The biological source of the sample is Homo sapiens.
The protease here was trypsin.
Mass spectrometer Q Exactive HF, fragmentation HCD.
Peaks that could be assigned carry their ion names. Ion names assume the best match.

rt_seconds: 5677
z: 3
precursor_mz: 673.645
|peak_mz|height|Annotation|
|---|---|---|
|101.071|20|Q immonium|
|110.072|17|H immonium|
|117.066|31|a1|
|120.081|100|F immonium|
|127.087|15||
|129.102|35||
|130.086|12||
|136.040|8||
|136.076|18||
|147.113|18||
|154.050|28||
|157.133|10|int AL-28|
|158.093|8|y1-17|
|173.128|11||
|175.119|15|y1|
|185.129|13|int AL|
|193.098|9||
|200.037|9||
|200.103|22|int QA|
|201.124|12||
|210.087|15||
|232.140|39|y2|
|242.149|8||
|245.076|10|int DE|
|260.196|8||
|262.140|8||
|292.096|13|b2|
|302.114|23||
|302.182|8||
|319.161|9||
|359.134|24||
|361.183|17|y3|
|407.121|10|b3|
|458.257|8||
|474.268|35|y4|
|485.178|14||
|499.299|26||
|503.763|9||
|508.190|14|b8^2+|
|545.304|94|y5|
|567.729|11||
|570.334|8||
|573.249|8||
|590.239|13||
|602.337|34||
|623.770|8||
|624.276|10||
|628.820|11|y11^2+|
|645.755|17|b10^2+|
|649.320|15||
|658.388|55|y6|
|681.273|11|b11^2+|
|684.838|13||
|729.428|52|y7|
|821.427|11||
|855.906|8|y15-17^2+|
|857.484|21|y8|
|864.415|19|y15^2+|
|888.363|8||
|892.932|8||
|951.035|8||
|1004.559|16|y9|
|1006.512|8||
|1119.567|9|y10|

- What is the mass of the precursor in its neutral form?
  2017.913 Da. Working: subtract the proton mass 1.00728 from the m/z, then multiply by 3.

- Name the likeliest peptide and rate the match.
  [Carbamidomethyl]-SM[Oxidation]DELNHDFQALALEGR
How sure: strong, 85%